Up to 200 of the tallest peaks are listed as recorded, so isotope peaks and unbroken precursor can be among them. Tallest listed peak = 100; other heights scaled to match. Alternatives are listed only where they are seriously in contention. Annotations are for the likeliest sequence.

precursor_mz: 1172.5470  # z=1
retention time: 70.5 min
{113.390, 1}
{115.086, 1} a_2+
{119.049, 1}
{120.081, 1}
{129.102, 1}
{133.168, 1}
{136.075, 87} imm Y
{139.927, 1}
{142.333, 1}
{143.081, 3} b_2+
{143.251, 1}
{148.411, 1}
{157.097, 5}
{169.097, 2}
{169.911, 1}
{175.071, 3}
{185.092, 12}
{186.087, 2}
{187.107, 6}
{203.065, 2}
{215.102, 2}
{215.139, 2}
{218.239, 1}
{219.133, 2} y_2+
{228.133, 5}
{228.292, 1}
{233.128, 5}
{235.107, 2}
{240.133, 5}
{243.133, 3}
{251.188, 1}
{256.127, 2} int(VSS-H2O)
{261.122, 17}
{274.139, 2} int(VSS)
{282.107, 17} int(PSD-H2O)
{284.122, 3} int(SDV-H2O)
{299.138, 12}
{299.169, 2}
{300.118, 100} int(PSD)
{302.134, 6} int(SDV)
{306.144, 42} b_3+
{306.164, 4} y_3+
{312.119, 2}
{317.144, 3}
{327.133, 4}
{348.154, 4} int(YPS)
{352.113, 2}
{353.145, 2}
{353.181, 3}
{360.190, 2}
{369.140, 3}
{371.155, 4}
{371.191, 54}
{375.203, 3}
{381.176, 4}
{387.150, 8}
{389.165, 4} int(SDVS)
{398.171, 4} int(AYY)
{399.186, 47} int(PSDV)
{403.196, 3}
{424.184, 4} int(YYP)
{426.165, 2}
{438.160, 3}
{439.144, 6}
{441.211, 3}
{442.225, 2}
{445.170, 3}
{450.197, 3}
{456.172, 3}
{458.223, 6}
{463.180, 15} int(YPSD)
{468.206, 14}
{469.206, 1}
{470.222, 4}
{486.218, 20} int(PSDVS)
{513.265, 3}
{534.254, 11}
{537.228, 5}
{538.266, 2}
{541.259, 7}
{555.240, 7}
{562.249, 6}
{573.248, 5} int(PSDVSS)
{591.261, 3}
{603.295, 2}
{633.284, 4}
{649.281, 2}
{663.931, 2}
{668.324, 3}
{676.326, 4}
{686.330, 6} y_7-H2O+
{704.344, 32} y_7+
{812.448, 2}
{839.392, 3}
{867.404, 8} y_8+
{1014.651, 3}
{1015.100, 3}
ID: AAYYPSDVSSL [high, 95%]
PTMs: none; Elemental formula: C53H77N11O19; Precursor mass error: +0.0 ppm; Protein: Monoacylglycerol lipase ABHD6 (ABHD6, Q9BV23); Observed mass: 1171.540 Da; Stretches of unproven order: P5-V8, S10-L11

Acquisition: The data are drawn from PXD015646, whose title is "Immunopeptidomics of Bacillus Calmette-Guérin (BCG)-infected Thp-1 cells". Recorded for this sample: organism: Homo sapiens infected with Mycobacterium bovis BCG; strain: THP-1; material: macrophage-like cells (PMA-differentiated); treatment: infection with BCG-GFP; extract: HLA class I-bound peptides (W6/32 immunoprecipitation); fraction: pooled odd HPLC fractions. Enzyme field: none; sample not digested. Source instrument: Orbitrap Fusion Lumos.